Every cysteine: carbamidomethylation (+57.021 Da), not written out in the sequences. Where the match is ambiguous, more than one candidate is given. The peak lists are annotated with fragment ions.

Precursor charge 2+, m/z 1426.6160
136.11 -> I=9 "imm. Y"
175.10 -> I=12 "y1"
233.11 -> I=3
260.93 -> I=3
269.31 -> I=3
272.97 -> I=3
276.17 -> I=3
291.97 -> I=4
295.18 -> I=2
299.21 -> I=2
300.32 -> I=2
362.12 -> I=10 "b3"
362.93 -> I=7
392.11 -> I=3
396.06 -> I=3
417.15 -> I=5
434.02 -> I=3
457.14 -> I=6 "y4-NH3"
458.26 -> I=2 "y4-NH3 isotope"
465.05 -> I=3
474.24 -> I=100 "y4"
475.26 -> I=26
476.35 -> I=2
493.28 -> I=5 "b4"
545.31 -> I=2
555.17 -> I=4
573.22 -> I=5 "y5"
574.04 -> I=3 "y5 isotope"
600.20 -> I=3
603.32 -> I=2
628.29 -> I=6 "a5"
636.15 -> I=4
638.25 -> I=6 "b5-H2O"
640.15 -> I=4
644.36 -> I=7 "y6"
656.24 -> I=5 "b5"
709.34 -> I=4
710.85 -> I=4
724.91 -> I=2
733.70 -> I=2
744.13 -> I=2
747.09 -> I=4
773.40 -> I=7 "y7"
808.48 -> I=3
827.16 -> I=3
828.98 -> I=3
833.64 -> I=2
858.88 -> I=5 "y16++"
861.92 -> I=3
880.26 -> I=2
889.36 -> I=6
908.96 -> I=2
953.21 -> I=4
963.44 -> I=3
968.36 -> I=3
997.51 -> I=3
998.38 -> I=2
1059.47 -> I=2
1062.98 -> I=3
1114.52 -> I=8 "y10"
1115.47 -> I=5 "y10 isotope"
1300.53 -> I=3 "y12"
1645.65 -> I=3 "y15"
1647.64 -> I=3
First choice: TPYMYSTYEAPTFGEPEDEAVPSDR (high)
Mods: none
Molecular formula: C126H178N28O46S
Calculated mass: 2851.2171 Da
From protein: Carbamoyl phosphate synthase large chain (carB, A0A7Y7QRS0)
Position in protein: 566-590
Measured neutral mass: 2851.217 Da

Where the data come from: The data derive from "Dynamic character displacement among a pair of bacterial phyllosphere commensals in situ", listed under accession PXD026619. The study's record names Rhizobium sp. Leaf68 and Sphingomonas sp. Leaf257. The sample was digested using trypsin. MS2 spectra: HCD, acquired on Orbitrap Fusion. Fragment tolerance: 0.5 m/z.